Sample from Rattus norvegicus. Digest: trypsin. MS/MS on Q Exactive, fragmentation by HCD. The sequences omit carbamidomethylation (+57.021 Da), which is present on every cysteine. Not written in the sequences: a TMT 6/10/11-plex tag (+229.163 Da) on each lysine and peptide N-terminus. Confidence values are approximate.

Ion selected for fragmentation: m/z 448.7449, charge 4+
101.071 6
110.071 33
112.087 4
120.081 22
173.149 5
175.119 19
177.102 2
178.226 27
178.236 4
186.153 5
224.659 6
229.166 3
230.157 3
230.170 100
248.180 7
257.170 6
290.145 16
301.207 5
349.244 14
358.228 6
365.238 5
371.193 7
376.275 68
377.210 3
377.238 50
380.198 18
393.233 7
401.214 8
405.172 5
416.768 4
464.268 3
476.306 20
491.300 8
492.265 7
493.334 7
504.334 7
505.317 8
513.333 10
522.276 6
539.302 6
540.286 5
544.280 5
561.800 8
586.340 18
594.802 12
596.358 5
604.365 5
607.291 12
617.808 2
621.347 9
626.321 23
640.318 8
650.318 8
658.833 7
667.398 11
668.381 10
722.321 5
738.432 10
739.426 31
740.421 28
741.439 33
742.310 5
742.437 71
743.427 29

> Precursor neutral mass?
1790.950 Da; that is (m/z − 1.00728) times 4.

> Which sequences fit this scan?
FVQTCREEHK
Conf.: secure

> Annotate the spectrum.
* 376.28 = y1
* 513.33 = y2
* 257.17 = y2^2+
* 464.27 = y5^2+
* 544.28 = y6^2+
* 594.80 = y7^2+
* 658.83 = y8^2+
* 377.24 = b1
* 476.31 = b2
* 604.37 = b3
* 640.32 = b8^2+
* 377.21 = y4-18^2+
* 650.32 = y8-17^2+
* 349.24 = a1
* 101.07 = immonium Q
* 110.07 = immonium H
* 112.09 = immonium R-17
* 120.08 = immonium F
* 230.17 = whole tag

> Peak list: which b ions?
b1, b2, b3 and b8.

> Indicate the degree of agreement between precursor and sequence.
The computed m/z is 448.7449; the error is therefore +0.1 ppm.

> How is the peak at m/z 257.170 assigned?
The signal at m/z 257.170 is annotated y2^2+: the last 2 residues (HK), charge 2+.

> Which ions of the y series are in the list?
y1, y2, y5, y6, y7 and y8.